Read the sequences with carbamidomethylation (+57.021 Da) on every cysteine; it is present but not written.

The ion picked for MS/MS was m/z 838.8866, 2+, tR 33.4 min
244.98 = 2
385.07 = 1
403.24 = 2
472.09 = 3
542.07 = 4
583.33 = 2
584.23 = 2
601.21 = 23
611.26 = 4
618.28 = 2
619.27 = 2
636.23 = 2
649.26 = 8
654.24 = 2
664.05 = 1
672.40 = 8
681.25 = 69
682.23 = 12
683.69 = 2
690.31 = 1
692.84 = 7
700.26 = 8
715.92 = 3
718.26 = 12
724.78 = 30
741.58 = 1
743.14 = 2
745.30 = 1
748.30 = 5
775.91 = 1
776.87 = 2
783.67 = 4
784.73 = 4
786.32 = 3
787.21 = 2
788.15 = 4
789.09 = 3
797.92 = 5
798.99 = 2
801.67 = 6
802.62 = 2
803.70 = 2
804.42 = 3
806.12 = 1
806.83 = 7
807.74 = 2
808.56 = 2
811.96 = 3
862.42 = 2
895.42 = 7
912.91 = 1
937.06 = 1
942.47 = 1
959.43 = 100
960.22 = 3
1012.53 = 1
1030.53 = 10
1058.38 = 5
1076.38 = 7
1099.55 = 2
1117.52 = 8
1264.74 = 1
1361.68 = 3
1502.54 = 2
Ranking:
1. EVSPM(+15.99)SAPNM(+15.99)PSIER 0.99
Modified residues: oxidation on M5 and oxidation on M10; Calculated mass: 1675.7546 Da; Precursor mass error: +2.4 ppm; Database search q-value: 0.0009; Observed mass: 1675.759 Da; Stretches of unproven order: E1-V2, P4-M5, P8-N9, P11-R15
Assignments:
542.07 b5-H2O
584.23 y5-NH3
601.21 y5
619.27 a6
672.40 y12-H2O²⁺
681.25 y12²⁺
700.26 b7-H2O
715.92 y13-H2O²⁺
718.26 b7
724.78 y13²⁺
748.30 y6
959.43 y8
1030.53 y9
1058.38 b10-H2O
1076.38 b10
1117.52 y10
1361.68 y12

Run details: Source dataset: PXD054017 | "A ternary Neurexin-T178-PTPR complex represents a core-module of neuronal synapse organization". The study covers Mus musculus and Rattus norvegicus. Experimental condition: material: brain membrane fraction; treatment: affinity purification with anti-CAC1E; method: Orbitrap Elite, CID top10. The proteins had been digested by trypsin. Method used for fragmentation: CID. Fragment tolerance: 0.5 m/z.